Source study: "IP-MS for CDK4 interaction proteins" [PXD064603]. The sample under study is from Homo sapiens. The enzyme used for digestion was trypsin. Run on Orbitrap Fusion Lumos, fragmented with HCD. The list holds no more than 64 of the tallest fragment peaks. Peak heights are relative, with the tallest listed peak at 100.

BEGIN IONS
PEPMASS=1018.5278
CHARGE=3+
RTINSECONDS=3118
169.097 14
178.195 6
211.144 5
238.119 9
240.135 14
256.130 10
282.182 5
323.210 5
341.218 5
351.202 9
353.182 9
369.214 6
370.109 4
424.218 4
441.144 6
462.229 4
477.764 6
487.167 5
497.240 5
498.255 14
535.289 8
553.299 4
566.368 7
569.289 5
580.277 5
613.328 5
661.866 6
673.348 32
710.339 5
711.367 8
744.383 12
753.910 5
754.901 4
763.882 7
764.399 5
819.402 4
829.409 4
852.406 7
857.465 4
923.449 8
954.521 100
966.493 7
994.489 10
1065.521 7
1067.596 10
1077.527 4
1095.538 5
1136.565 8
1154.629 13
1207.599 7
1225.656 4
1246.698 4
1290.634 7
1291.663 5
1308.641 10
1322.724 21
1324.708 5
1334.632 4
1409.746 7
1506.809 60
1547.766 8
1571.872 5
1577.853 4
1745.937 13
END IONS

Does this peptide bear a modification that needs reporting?
Yes. Reportable: carbamidomethylation on C30.

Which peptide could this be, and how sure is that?
AAAPGTLEPDAAAATPAAPSPASLPLAPGC[Carbamidomethyl]ALR
Conf.: 98%

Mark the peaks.
y9 at 954.521; y15 at 1506.809; y6 at 673.348; y13 at 1322.724; int. AP at 169.097; int. PGTLE at 498.255; int. AAP at 240.135; y11 at 1154.629; y18 at 1745.937; y7 at 744.383; b15 at 1308.641; b11 at 994.489; y10 at 1067.596; int. PGT at 256.130; int. PGT-18 at 238.119; int. APSP at 353.182; b8 at 711.367; b10 at 923.449; b18 at 1547.766; b13 at 1136.565; b15-18 at 1290.634; b14 at 1207.599; y14 at 1409.746; a11 at 966.493; b12 at 1065.521; int. PGTL at 369.214; y9(2+) at 477.764; y13(2+) at 661.866; int. LP at 211.144; y15(2+) at 753.910; int. PLA at 282.182; y8 at 857.465; y16 at 1577.853; int. PSPASL at 553.299; int. PAAPS at 424.218; y12 at 1225.656

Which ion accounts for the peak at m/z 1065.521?
m/z 1065.521 is due to b12, that is, the first 12 residues (AAAPGTLEPDAA), charge 1+.

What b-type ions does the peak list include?
b8, b10, b11, b12, b13, b14, b15 and b18.

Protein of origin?
Refilin-B (RFLNB, Q8N5W9), residues 52 to 84.

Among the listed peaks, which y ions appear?
y6, y7, y8, y9, y10, y11, y12, y13, y14, y15, y16 and y18.